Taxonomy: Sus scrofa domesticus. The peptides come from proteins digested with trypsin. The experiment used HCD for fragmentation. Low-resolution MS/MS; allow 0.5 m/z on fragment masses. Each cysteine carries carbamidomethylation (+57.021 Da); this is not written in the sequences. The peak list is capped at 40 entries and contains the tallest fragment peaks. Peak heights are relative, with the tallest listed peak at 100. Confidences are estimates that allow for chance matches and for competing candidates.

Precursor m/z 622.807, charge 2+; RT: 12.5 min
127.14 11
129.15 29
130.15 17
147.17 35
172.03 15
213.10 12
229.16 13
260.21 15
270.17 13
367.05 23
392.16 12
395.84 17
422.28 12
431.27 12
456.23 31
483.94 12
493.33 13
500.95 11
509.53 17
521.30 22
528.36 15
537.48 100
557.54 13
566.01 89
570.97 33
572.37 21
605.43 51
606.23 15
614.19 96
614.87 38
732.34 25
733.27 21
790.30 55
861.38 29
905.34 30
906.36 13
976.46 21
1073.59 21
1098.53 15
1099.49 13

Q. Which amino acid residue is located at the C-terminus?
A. That is lysine (K).

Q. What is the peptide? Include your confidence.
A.
- NGPDECGRVIK, 0.99

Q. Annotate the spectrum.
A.
ion	m/z
y1-H2O	129.15
y1	147.17
b2	172.03
y2	260.21
b4-NH3	367.05
y7-H2O++	422.28
y7++	431.27
b9++	493.33
y9-H2O++	528.36
y9++	537.48
y10++	566.01
y5	572.37
prec-H2O++	614.19
y6	732.34
y7	861.38
y8	976.46
y9	1073.59
b10	1098.53

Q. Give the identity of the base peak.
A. Identity of m/z 537.48: y9++ - the last 9 residues (PDECGRVIK), charge 2+.

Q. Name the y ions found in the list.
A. y1, y2, y5, y6, y7, y8, y9 and y10.

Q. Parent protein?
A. Major seminal plasma glycoprotein PSP-II (P35496), residues 25 to 35 (other genes whose proteins hold it: 2).